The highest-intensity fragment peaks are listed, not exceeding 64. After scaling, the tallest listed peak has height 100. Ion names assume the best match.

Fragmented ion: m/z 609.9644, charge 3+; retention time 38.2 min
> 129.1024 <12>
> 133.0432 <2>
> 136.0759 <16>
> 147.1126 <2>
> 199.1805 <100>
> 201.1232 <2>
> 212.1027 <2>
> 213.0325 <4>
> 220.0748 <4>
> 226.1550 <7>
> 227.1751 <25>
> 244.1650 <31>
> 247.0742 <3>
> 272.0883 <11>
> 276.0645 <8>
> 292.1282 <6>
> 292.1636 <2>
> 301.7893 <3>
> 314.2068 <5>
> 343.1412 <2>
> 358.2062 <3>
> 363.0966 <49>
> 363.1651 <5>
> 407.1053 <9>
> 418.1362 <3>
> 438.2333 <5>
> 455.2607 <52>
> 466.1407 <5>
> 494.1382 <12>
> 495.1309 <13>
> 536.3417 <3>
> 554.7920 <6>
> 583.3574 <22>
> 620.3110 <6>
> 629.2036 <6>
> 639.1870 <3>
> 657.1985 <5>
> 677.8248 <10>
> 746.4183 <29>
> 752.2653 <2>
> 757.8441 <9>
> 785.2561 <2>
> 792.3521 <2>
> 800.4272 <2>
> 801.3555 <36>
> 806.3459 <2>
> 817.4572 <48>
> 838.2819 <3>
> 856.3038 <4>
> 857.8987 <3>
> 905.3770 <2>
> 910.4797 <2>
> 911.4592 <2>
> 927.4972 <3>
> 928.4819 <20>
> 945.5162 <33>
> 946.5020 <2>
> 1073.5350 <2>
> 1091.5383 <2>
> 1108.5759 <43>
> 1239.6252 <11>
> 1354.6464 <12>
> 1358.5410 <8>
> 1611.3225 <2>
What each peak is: {"147.1126": "y1", "244.1650": "y2", "358.2062": "y3", "455.2607": "y4", "583.3574": "y5", "746.4183": "y6", "817.4572": "y7", "945.5162": "y8", "1108.5759": "y9", "554.7920": "y9(2+)", "1239.6252": "y10", "620.3110": "y10(2+)", "1354.6464": "y11", "677.8248": "y11(2+)", "757.8441": "y12(2+)", "801.3555": "y13(2+)", "857.8987": "y14(2+)", "227.1751": "b2", "314.2068": "b3", "129.1024": "y1-H2O", "226.1550": "y2-H2O", "438.2333": "y4-NH3", "800.4272": "y7-NH3", "928.4819": "y8-NH3", "792.3521": "y13-H2O(2+)", "199.1805": "a2", "201.1232": "internal-LS", "212.1027": "internal-PN", "247.0742": "internal-DM", "276.0645": "internal-C[+57.0215]D", "292.1282": "internal-YQ", "292.1636": "internal-YK", "363.0966": "internal-SC[+57.0215]D", "363.1651": "internal-YQA", "407.1053": "internal-C[+57.0215]DM", "494.1382": "internal-SC[+57.0215]DM", "133.0432": "C(cam) immonium", "136.0759": "Y immonium"}
Proposed peptide: LLSC[+57.0215]DMYQAYKPNPK 99%
Formula: C81H126N20O24S2; Calculated mass: 1826.8695 Da; Intensity explained: 87%; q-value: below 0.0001; Source protein: Haloacid dehalogenase (SMACR_03106, A0A8S8ZY02); Location: 189-203; Species: Sordaria macrospora; Observed mass: 1826.871 Da

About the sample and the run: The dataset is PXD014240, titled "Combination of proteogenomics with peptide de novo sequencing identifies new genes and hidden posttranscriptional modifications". Sampled organism(s): Sordaria macrospora. Digestion protease: trypsin.